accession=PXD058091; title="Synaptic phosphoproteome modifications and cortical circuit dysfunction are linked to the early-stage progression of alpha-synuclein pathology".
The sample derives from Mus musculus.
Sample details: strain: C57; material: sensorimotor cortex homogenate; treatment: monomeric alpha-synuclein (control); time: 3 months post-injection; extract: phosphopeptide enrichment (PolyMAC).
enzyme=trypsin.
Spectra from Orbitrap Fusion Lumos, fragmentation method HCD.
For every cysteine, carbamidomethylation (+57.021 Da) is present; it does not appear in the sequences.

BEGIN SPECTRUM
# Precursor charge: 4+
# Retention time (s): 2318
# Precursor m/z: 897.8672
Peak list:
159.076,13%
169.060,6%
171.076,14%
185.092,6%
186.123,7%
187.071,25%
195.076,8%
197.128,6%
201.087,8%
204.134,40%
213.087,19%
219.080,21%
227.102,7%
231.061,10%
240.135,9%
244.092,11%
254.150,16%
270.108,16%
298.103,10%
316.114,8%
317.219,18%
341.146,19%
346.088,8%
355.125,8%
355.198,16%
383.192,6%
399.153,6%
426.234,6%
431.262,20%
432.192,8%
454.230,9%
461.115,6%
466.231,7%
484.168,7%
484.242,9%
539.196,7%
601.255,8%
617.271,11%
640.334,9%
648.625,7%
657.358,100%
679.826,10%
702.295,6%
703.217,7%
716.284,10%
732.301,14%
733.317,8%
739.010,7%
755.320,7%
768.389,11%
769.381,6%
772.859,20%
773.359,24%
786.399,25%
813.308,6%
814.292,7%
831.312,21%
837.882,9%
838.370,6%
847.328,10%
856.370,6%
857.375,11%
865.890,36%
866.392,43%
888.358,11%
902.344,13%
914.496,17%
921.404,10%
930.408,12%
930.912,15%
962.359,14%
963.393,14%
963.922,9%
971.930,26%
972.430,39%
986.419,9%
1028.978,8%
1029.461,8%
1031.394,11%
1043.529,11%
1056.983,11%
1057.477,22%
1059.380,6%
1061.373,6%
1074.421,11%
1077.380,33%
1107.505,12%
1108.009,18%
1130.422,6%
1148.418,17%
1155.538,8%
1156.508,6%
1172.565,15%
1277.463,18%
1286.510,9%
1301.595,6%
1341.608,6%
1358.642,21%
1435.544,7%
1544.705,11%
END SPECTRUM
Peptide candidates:
1. DMKGGQDDDDAETGLT[Phospho]EGEGEGEEEKEPENLGK: very high, 98%
Elemental formula: C139H219N38O69PS; Precursor error: +4.0 ppm; Matched intensity: 71%; Bonds covered: 20 of 32; Observed mass: 3587.440 Da
Assignments: internal TG = 159.08 | y2-H2O = 186.12 | internal DA = 187.07 | internal AE = 201.09 | y2 = 204.13 | a2 = 219.08 | internal EP = 227.10 | internal DD = 231.06 | internal QD = 244.09 | internal DAE-H2O = 298.10 | internal DAE = 316.11 | y3 = 317.22 | internal PEN = 341.15 | internal DDD = 346.09 | internal KEP = 355.20 | y4 = 431.26 | b4 = 432.19 | internal PENL = 454.23 | internal DDDD = 461.12 | internal EKEP = 484.24 | b10 2+ = 539.20 | b6 = 617.27 | y6-NH3 = 640.33 | y6 = 657.36 | y12 2+ = 679.83 | b7 = 732.30 | y7-H2O = 768.39 | y7-NH3 = 769.38 | y14 2+ = 772.86 | y14 2+ iso1 = 773.36 | y7 = 786.40 | b8 = 847.33 | y16-NH3 2+ = 857.38 | y16 2+ = 865.89 | y16 2+ iso1 = 866.39 | y8 = 914.50 | y17-H2O 2+ = 921.40 | y17 2+ = 930.41 | y17 2+ iso1 = 930.91 | b9 = 962.36 | y18-H3PO4 2+ = 971.93 | y18-H3PO4 2+ iso1 = 972.43 | y9 = 1043.53 | y20-H3PO4 2+ = 1056.98 | y20-H3PO4 2+ iso1 = 1057.48 | b10-H2O = 1059.38 | b10 = 1077.38 | y21-H3PO4 2+ = 1107.51 | y21-H3PO4 2+ iso1 = 1108.01 | b11-H2O = 1130.42 | b11 = 1148.42 | y21 2+ = 1156.51 | b12 = 1277.46 | y12-NH3 = 1341.61 | y12 = 1358.64 | b14 = 1435.54 | y14 = 1544.71